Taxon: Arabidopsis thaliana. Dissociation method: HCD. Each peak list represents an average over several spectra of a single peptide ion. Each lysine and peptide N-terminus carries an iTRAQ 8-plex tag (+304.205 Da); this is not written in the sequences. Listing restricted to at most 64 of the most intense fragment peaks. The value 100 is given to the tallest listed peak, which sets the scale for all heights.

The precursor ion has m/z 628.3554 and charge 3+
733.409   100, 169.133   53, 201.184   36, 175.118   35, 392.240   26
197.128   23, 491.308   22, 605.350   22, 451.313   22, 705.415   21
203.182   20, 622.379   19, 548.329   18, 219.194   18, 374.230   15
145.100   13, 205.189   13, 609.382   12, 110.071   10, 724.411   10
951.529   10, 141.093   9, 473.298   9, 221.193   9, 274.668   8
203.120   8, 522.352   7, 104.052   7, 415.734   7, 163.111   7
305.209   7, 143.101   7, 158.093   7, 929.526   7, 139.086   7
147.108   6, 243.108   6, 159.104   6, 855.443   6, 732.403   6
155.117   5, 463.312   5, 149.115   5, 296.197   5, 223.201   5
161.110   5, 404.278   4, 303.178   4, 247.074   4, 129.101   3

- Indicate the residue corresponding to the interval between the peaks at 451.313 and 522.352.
  It works out to 71.039, which fits alanine (A) (residue mass 71.037).

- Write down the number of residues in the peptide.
  Peptide length = 13 residues.

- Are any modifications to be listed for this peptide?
  No, nothing to report.

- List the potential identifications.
    SVGGQPVVMDSAK | 99%

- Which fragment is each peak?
  104.052: immonium M; 169.133: internal-PV-CO; 197.128: internal-PV; 243.108: internal-GGQ; 247.074: internal-MD; 296.197: internal-PVV; 305.209: tag ion; 392.240: b1; 451.313: y1; 463.312: a2; 473.298: b2-H2O; 491.308: b2; 522.352: y2; 548.329: b3; 605.350: b4; 609.382: y3; 705.415: a5; 724.411: y4; 733.409: b5; 855.443: y5; 929.526: b7

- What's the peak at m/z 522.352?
  m/z 522.352, ion y2, the last 2 residues (AK), charge 1+.

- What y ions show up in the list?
  y1, y2, y3, y4 and y5.